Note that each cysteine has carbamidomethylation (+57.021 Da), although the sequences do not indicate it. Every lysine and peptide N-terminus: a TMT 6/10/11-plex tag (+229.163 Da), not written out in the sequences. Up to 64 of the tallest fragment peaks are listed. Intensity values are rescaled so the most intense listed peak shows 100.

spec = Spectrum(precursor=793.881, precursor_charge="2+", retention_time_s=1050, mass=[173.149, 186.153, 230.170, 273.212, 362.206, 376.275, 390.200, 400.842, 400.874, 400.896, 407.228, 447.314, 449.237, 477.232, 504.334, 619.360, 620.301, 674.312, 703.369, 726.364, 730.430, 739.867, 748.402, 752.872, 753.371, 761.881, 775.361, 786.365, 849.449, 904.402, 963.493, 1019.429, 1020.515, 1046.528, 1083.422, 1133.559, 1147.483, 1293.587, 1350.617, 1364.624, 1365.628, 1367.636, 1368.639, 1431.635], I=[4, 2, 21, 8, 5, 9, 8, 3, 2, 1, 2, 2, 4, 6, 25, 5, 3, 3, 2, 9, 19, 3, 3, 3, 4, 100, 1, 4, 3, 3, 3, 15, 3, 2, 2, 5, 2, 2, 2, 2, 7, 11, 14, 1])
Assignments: y1 (376.275) | y2 (447.314) | y3 (504.334) | y4 (619.360) | y5 (748.402) | y6 (849.449) | y7 (963.493) | b1 (390.200) | b2 (477.232) | b7 (1083.422) | y8-CH4SO (1046.528) | y9-CH4SO (1133.559) | b4-CH4SO (674.312) | b5-CH4SO (775.361) | b6-CH4SO (904.402) | b7-CH4SO (1019.429) | b9-CH4SO (1147.483) | a1 (362.206) | a2 (449.237) | precursor-CH4SO++ (761.881) | tag ion (230.170)
First choice: CSM(ox)NTEDGAK
Conf.: almost certain, 99%
Alternative assignments: none
Chemical formula: C57[13C]8H109N15[15N]2O24S2
Explained intensity: 67%
Bonds covered: 9 of 9
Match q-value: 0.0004
Protein: (E3-independent) E2 ubiquitin-conjugating enzyme (Ube2o, A0A8I6A0W6)
Measured neutral mass: 1585.747 Da
Stretches of unproven order: none

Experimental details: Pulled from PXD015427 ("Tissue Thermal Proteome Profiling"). Species of origin: Rattus norvegicus. Proteolysis was carried out with trypsin. Recorded with HCD fragmentation (instrument: Q Exactive).